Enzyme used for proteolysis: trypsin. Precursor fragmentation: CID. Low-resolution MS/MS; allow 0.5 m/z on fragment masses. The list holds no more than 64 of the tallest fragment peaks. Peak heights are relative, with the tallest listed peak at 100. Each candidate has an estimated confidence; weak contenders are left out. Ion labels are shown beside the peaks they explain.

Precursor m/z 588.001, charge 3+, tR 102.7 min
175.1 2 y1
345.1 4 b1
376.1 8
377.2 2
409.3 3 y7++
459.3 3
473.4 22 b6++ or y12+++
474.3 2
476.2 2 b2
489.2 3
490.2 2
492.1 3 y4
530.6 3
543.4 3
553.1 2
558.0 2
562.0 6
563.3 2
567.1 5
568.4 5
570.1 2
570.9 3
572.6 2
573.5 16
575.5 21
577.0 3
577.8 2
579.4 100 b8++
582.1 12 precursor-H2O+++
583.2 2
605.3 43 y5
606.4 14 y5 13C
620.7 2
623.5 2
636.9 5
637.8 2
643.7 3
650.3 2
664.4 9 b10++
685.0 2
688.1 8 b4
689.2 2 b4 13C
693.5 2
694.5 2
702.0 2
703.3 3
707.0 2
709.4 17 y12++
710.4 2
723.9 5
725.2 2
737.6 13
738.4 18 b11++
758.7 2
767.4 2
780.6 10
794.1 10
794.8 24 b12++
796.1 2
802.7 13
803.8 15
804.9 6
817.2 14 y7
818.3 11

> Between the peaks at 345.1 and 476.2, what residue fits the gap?
The difference is 131.1, which corresponds to methionine (M), residue mass 131.0.

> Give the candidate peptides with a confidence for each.
1. [TMT6plex]-DMVITRPDIGFLR - very high, 99%

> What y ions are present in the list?
y1, y4, y5, y7 and y12.

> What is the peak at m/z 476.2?
mz=476.2; ion=b2; description=the first 2 residues (DM), charge 1+